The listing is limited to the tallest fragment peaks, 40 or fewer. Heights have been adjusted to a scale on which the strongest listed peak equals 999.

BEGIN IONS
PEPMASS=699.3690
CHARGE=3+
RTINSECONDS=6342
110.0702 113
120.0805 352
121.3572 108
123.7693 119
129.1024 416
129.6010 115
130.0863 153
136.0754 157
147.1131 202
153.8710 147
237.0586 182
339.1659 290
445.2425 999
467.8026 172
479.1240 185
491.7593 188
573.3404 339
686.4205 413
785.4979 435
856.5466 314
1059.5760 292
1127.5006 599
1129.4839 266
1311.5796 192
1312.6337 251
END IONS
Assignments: 147.1131 [y1 +K] | 445.2425 [y4 +PSN] | 573.3404 [y5 +K] | 686.4205 [y6 +L] | 785.4979 [y7 +V] | 339.1659 [b3 +(pyro)-QVQ] | 1127.5006 [b10] | 129.1024 [y1-H2O] | 130.0863 [y1-NH3] | 110.0702 [imm H] | 120.0805 [imm F]
Best candidate: (pyro)-QVQFHQGFGDLAVLKPSNK (confidence 0.90)
Molecular formula: C96H146N26O27; Calculated monoisotopic mass: 2095.0851 Da; Protein: Unconventional myosin-Ie (MYO1E, Q12965); Location: 896-914; Protein's organism: Homo sapiens; Measured neutral mass: 2095.085 Da; Order taken from the database: Q1-Q3, F4-D10, L11-A12, P16-N18

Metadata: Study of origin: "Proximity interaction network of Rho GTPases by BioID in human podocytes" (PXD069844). The sample is from Homo sapiens. Experimental condition: material: immortalized podocytes, streptavidin pulldown. Digest: trypsin. Instrument: Orbitrap Fusion.